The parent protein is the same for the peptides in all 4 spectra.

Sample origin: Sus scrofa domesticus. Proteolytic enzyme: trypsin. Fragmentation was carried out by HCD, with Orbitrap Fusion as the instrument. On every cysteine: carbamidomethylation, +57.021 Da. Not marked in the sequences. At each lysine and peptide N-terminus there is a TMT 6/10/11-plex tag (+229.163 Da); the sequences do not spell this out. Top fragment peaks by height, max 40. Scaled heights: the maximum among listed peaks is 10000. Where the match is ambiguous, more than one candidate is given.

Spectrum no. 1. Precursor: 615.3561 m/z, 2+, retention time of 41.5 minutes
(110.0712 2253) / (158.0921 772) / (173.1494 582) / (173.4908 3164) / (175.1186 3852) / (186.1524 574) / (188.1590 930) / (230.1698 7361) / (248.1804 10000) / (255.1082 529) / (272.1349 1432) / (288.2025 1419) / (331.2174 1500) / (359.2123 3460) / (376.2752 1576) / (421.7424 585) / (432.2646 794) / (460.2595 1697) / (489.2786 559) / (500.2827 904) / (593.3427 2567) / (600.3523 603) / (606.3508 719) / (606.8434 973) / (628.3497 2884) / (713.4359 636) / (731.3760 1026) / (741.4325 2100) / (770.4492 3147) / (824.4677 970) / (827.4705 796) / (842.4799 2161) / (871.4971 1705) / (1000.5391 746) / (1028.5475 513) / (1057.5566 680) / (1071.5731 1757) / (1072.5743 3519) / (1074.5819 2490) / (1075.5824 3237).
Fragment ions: y(1)-17 158.0921, y(1) 175.1186, whole tag 230.1698, y(2)-17 272.1349, a(1) 331.2174, b(1) 359.2123, a(2) 432.2646, b(2) 460.2595, y(4) 489.2786, a(4) 600.3523, parent-18^2+ 606.3508, parent-17^2+ 606.8434, b(4) 628.3497, a(5) 713.4359, b(5) 741.4325, y(7) 770.4492, b(6)-18 824.4677, b(6) 842.4799, y(8) 871.4971
Leading candidate: ETPALTVNR (confidence 0.99)

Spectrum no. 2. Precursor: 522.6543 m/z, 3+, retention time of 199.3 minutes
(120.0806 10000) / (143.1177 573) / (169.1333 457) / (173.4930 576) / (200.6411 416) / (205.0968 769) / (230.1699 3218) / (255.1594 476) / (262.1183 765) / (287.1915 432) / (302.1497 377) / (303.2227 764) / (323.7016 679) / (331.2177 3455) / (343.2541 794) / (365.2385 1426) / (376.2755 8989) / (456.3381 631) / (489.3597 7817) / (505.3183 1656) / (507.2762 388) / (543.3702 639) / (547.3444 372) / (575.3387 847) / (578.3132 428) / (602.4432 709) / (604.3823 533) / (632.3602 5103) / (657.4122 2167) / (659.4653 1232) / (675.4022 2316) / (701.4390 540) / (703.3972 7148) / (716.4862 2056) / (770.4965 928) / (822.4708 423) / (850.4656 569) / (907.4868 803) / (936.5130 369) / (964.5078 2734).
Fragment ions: Imm-F 120.0806, internal FG 205.0968, whole tag 230.1699, internal FGG 262.1183, internal PFG 302.1497, a(1) 303.2227, b(1) 331.2177, y(1) 376.2755, y(2) 489.3597, a(3) 547.3444, b(3) 575.3387, y(3) 602.4432, b(4) 632.3602, y(4) 659.4653, a(5) 675.4022, b(5) 703.3972, y(5) 716.4862, a(6) 822.4708, b(6) 850.4656, b(7) 907.4868, a(8) 936.5130, b(8) 964.5078
Leading candidate: TPFGAFGGLLK (confidence 0.99)

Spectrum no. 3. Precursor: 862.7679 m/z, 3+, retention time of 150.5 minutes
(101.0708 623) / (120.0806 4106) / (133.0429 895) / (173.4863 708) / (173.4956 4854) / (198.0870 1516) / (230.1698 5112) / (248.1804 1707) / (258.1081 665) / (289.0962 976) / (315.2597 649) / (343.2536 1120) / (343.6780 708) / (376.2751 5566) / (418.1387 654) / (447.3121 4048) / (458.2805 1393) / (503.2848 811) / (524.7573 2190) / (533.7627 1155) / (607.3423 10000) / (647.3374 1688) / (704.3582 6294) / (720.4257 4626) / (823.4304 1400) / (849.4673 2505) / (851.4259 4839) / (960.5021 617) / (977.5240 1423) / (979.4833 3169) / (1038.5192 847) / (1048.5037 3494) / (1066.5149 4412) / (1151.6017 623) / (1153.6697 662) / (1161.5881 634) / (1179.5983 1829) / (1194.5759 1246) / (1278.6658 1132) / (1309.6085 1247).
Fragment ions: Imm-Q 101.0708, Imm-F 120.0806, Imm-C(cam) 133.0429, whole tag 230.1698, internal QE 258.1081, internal CQ 289.0962, a(1) 315.2597, b(1) 343.2536, y(1) 376.2751, internal CQE 418.1387, y(2) 447.3121, b(2) 503.2848, y(3) 607.3423, b(4) 647.3374, b(5) 704.3582, y(4) 720.4257, a(6) 823.4304, y(5) 849.4673, b(6) 851.4259, y(6)-17 960.5021, y(6) 977.5240, b(7) 979.4833, a(8) 1038.5192, b(8)-18 1048.5037, b(8) 1066.5149, a(9) 1151.6017, b(9)-18 1161.5881, b(9) 1179.5983, y(8) 1194.5759, b(10) 1278.6658
Leading candidate: LCGSGFQSIVNGCQEICAK (confidence 0.99)

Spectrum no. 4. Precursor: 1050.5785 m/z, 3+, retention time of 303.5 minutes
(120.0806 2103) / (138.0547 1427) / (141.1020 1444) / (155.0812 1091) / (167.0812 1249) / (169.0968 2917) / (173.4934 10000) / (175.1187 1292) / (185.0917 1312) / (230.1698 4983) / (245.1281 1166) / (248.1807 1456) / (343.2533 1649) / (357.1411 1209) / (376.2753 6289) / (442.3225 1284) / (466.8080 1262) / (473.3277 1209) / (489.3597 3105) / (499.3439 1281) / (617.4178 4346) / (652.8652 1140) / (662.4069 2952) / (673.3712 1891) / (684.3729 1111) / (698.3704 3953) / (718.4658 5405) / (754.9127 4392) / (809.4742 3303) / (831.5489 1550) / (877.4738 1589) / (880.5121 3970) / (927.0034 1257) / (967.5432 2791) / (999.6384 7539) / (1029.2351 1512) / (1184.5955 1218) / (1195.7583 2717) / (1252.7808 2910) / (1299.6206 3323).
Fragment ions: Imm-F 120.0806, internal PA-28 141.1020, internal GP 155.0812, internal PS-18 167.0812, internal PA 169.0968, internal PS 185.0917, whole tag 230.1698, b(1) 343.2533, y(1) 376.2753, b(2) 442.3225, y(2) 489.3597, b(3) 499.3439, y(4) 617.4178, b(4) 662.4069, y(5) 718.4658, b(5) 809.4742, y(6) 831.5489, b(6) 880.5121, b(7) 967.5432, y(8) 999.6384, b(9) 1184.5955, y(10) 1195.7583, y(11) 1252.7808, b(10) 1299.6206
Leading candidate: IVGYFASGCDPSIMGIGPVPAITGALK (confidence 0.99)

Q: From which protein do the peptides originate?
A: Acetyl-CoA acyltransferase 2 (ACAA2, A0A8D0NUH5).

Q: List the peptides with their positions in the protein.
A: TPFGAFGGLLK (15-25), ETPALTVNR (82-90), LCGSGFQSIVNGCQEICAK (91-109), IVGYFASGCDPSIMGIGPVPAITGALK (279-305).

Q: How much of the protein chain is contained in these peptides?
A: 66 of 398 amino acid residues (17%).